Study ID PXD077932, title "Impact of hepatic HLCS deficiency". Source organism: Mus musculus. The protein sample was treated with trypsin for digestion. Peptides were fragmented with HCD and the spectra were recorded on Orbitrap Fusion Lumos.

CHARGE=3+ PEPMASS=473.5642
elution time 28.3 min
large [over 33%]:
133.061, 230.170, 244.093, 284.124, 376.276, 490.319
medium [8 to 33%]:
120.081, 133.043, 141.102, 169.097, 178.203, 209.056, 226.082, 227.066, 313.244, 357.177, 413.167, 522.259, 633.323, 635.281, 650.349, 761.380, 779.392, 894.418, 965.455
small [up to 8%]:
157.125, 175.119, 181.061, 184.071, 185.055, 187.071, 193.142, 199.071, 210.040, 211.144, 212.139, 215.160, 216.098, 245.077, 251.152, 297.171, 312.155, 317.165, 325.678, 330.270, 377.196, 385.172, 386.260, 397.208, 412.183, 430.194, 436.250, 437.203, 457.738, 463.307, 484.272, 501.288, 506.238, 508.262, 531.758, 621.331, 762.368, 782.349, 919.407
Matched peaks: 376.276 (y1); 490.319 (y2); 650.349 (y3); 325.678 (y3++); 779.392 (y4); 894.418 (y5); 965.455 (y6); 531.758 (y7++); 244.093 (b2); 357.177 (b3); 633.323 (y3-NH3); 317.165 (y3-NH3++); 761.380 (y4-H2O); 762.368 (y4-NH3); 226.082 (b2-H2O); 227.066 (b2-NH3); 437.203 (b4-NH3); 216.098 (a2); 141.102 (int. PA-CO); 169.097 (int. PA); 187.071 (int. AD); 211.144 (int. LP); 245.077 (int. DE); 284.124 (int. PAD); 397.208 (int. LPAD); 413.167 (int. PADE); 133.043 (immonium C(cam)); 230.170 (intact tag)
Sequences that fit:
1. DQLPADEC(cam)NK(tmt), probability 99%
Modifications: carbamidomethylation on C8 and a TMT 6/10/11-plex tag on K10; Formula: C55[13C]4H96N15[15N]O22S; Calculated mass: 1417.6710 Da; Precursor mass error: -0.2 ppm; Cleavages seen: 8 of 9; Source protein: Stress-70 protein, mitochondrial (Hspa9, P38647); Taxon: Mus musculus; Residues the ladder does not order: D1-Q2